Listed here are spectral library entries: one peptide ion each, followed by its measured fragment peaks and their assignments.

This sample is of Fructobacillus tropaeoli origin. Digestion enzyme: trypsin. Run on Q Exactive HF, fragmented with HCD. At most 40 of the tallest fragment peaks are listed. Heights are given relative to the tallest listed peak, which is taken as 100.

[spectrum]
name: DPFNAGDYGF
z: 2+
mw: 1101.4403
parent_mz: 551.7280
| Ion m/z | Abund | Ion |
| ---: | ---: | ---: |
| 120.0809 | 100 | F immonium |
| 166.0861 | 69 | y1 |
| 136.0756 | 40 | Y immonium |
| 86.0969 | 37 |  |
| 70.0657 | 25 | P immonium |
| 223.1076 | 23 | y2 |
| 177.1021 | 16 |  |
| 72.0813 | 9 |  |
| 110.0715 | 8 |  |
| 207.1124 | 6 |  |
| 359.1711 | 6 | PFN internal |
| 217.1333 | 5 | PF-CO internal |
| 360.1538 | 5 | b3 |
| 129.1023 | 5 |  |
| 213.0865 | 4 | b2 |
| 430.2080 | 4 | PFNA internal |
| 147.1127 | 4 |  |
| 474.1975 | 4 | b4 |
| 245.1279 | 4 | PF internal |
| 545.2345 | 4 | b5 |
| 185.0923 | 4 | a2 |
| 84.0814 | 3 |  |
| 102.0552 | 3 |  |
| 186.0863 | 3 | NA internal |
| 221.0917 | 3 | YG internal |
| 87.0557 | 3 | N immonium |
| 130.0867 | 3 |  |
| 358.1368 | 3 | NAGD internal |
| 717.2811 | 3 | b7 |
| 342.1448 | 2 | b3-H2O |
| 84.0449 | 2 |  |
| 262.1183 | 2 | FN internal |
| 244.0920 | 2 | AGD internal |
| 585.2317 | 2 | b6-NH3 |
| 602.2559 | 2 | b6 |
| 88.0398 | 2 | a1 |
| 69.0706 | 2 |  |
| 457.1727 | 2 | b4-NH3 |
| 205.0964 | 2 | y2-H2O |
| 103.0547 | 2 |  |
ID confidence: very strong, 99%

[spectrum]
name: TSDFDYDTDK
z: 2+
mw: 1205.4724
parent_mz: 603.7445
| Ion m/z | Abund | Ion |
| ---: | ---: | ---: |
| 74.0606 | 100 | a1 |
| 161.0918 | 64 | a2 |
| 213.3826 | 56 |  |
| 110.0715 | 52 |  |
| 56.0501 | 40 |  |
| 86.0969 | 40 |  |
| 147.1126 | 34 | y1 |
| 70.0656 | 34 |  |
| 189.0865 | 32 | b2 |
| 84.0447 | 29 |  |
| 84.0812 | 27 | K-NH3 immonium |
| 120.0808 | 26 | F immonium |
| 145.0969 | 24 |  |
| 129.1024 | 24 | y1-H2O |
| 244.1651 | 23 |  |
| 101.0714 | 23 |  |
| 136.0758 | 22 | Y immonium |
| 130.0862 | 21 | y1-NH3 |
| 171.0760 | 20 | b2-H2O |
| 363.1872 | 20 | y3 |
| 116.0705 | 19 |  |
| 301.1294 | 18 |  |
| 175.1185 | 18 |  |
| 143.0814 | 18 |  |
| 286.1019 | 18 | b3-H2O |
| 497.2824 | 17 |  |
| 213.3596 | 16 |  |
| 273.1335 | 16 |  |
| 72.0813 | 15 |  |
| 304.1124 | 13 | b3 |
| 303.7219 | 13 |  |
| 104.0530 | 13 |  |
| 100.0761 | 13 |  |
| 641.2760 | 12 | y5 |
| 213.3422 | 12 |  |
| 171.1484 | 11 |  |
| 187.1436 | 11 |  |
| 478.2133 | 11 | y4 |
| 429.1849 | 11 |  |
| 262.1383 | 10 | y2 |
ID confidence: very strong, 99%

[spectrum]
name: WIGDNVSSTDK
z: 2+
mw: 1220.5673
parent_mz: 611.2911
| Ion m/z | Abund | Ion |
| ---: | ---: | ---: |
| 272.1754 | 100 | a2 |
| 159.0917 | 44 | W immonium |
| 255.1488 | 42 |  |
| 170.0600 | 16 |  |
| 187.0865 | 15 |  |
| 212.5914 | 13 |  |
| 200.1431 | 13 |  |
| 537.2515 | 13 | y5 |
| 212.5648 | 12 |  |
| 130.0648 | 12 |  |
| 86.0969 | 11 | L/I immonium |
| 227.1541 | 10 |  |
| 132.0806 | 10 |  |
| 283.1443 | 8 |  |
| 300.1696 | 8 | b2 |
| 450.2183 | 7 | y4 |
| 312.1710 | 6 |  |
| 262.1389 | 6 | y2 |
| 340.1657 | 5 |  |
| 129.1019 | 5 | y1-H2O |
| 147.1125 | 5 | y1 |
| 70.0657 | 5 |  |
| 141.1022 | 5 |  |
| 303.7203 | 5 |  |
| 363.1872 | 5 | y3 |
| 922.4032 | 4 | y9 |
| 104.0528 | 4 |  |
| 84.0811 | 4 | K-NH3 immonium |
| 427.1964 | 4 |  |
| 87.0556 | 4 | N immonium |
| 386.1660 | 4 | GDNV internal |
| 636.3162 | 4 | y6 |
| 455.1903 | 4 |  |
| 750.3564 | 4 | y7 |
| 358.1720 | 3 |  |
| 144.0809 | 3 |  |
| 198.1281 | 3 |  |
| 159.0778 | 3 |  |
| 287.0987 | 3 | GDN internal |
| 182.0804 | 3 |  |
ID confidence: very strong, 99%

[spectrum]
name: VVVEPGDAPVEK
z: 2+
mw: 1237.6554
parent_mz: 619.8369
| Ion m/z | Abund | Ion |
| ---: | ---: | ---: |
| 72.0814 | 100 | V immonium |
| 199.1442 | 80 | b2 |
| 171.1492 | 65 | a2 |
| 84.0813 | 32 | K-NH3 immonium |
| 129.1023 | 25 | y1-H2O |
| 472.2773 | 22 | y4 |
| 229.1186 | 19 | VE internal |
| 201.1231 | 18 | VE-CO internal |
| 298.2120 | 17 | b3 |
| 212.6289 | 12 |  |
| 812.4106 | 12 | y8 |
| 543.3128 | 11 | y5 |
| 233.1316 | 11 |  |
| 70.0658 | 10 | P immonium |
| 212.6032 | 10 |  |
| 406.7111 | 8 | y8++ |
| 328.1869 | 8 | VVE internal |
| 101.0712 | 7 |  |
| 74.0607 | 7 |  |
| 548.2831 | 7 |  |
| 157.0971 | 7 |  |
| 654.2876 | 7 |  |
| 147.1125 | 6 | y1 |
| 591.3220 | 6 |  |
| 590.2895 | 6 |  |
| 435.1981 | 5 |  |
| 169.1339 | 5 |  |
| 253.1902 | 5 |  |
| 261.1269 | 5 |  |
| 303.7469 | 5 |  |
| 256.1646 | 5 |  |
| 216.0973 | 5 |  |
| 326.1710 | 5 | VEP internal |
| 86.0969 | 5 |  |
| 276.1559 | 5 | y2 |
| 341.1457 | 5 | PGDA internal |
| 211.1446 | 5 |  |
| 84.0450 | 4 | E-H2O immonium |
| 55.0550 | 4 |  |
| 136.0760 | 4 |  |
ID confidence: very strong, 99%